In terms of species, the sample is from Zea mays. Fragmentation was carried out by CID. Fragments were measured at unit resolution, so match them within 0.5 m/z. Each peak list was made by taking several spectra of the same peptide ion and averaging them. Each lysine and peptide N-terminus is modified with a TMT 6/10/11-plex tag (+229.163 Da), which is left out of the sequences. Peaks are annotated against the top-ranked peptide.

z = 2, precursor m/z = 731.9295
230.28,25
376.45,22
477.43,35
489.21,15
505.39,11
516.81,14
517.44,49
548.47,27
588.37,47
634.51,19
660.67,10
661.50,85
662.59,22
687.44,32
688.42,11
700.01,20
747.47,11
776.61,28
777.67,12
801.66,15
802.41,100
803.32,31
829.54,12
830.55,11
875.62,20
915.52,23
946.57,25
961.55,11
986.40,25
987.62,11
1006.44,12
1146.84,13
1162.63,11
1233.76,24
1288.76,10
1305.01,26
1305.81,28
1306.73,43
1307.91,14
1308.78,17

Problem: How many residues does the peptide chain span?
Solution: A total of 10 residues.

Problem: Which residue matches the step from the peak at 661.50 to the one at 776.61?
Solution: The gap comes to 115.11. The residue that fits is aspartate (D), residue mass 115.03.

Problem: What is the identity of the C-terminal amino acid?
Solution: The residue is lysine (K).

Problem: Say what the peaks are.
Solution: 802.41 b6, 661.50 y4, 517.44 b3, 588.37 b4, 477.43 y2, 687.44 b5, 803.32 b6 isotope, 776.61 y5, 548.47 y3, 946.57 y7, 986.40 b8, 915.52 b7, 662.59 y4 isotope, 376.45 y1, 875.62 y6, 489.21 a3, 1146.84 y9, 777.67 y5 isotope, 688.42 b5 isotope

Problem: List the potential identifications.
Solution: SAEAVDLATK, very strong, 99%

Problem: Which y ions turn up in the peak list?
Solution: y1, y2, y3, y4, y5, y6, y7 and y9.

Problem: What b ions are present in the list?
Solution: b3, b4, b5, b6, b7 and b8.